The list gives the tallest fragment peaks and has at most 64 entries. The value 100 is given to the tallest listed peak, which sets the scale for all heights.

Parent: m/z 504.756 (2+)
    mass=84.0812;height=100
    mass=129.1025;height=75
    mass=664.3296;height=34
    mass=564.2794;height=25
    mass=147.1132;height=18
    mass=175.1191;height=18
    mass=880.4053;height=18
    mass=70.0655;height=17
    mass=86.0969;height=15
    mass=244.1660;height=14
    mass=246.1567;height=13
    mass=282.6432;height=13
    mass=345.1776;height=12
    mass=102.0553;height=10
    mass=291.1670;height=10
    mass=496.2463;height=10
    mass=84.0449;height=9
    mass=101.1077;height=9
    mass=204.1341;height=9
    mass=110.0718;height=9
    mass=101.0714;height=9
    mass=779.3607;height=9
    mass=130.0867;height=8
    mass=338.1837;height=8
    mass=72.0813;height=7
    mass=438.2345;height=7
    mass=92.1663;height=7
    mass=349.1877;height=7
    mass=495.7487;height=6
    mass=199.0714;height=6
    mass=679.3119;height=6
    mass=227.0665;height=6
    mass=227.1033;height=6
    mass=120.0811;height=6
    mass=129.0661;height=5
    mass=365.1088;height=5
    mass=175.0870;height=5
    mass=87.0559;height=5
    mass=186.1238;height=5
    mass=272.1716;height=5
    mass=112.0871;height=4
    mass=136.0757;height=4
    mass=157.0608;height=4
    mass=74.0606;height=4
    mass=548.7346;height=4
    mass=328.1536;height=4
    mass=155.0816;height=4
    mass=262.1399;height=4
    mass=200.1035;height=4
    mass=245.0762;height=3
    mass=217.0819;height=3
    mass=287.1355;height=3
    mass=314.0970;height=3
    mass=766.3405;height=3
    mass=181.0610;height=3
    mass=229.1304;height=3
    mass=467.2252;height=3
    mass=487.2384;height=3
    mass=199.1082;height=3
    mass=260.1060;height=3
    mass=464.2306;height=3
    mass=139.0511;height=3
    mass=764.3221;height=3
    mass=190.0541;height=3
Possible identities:
#1 KTDPEFSGK (high, 99%)
PTMs: none | Chemical formula: C44H69N11O16 | Calculated monoisotopic mass: 1007.4924 Da | Cleavages seen: 7 of 8 | Observed mass: 1007.497 Da
Explained peaks:
y1	147.1132
y2	204.1341
y3	291.1670
y4	438.2345
y6	664.3296
y7	779.3607
y8	880.4053
b3	345.1776
y1-H2O	129.1025
y1-NH3	130.0867
y2-H2O	186.1238
b3-NH3	328.1536
a1	101.1077
p-H2O 2+	495.7487
p-NH3 2+	496.2463
Imm-P	70.0655
Imm-T	74.0606
Imm-E-H2O	84.0449
Imm-K-NH3	84.0812
Imm-E	102.0553
Imm-F	120.0811

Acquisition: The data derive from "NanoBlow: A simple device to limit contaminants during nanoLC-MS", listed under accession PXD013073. The sample was sourced from Mus musculus. The study tests a simple gas-curtain device (NanoBlow) that keeps contaminant ions out of the mass spectrometer inlet during nanoLC-MS. A mouse brain tryptic digest was injected repeatedly at two peptide loads to follow contaminant build-up and peptide identifications over many injections. Sample conditions: material: brain tryptic digest; dose: 100 ng peptide injected. Digestion was done with trypsin. Fragmentation: HCD; instrument: Q Exactive.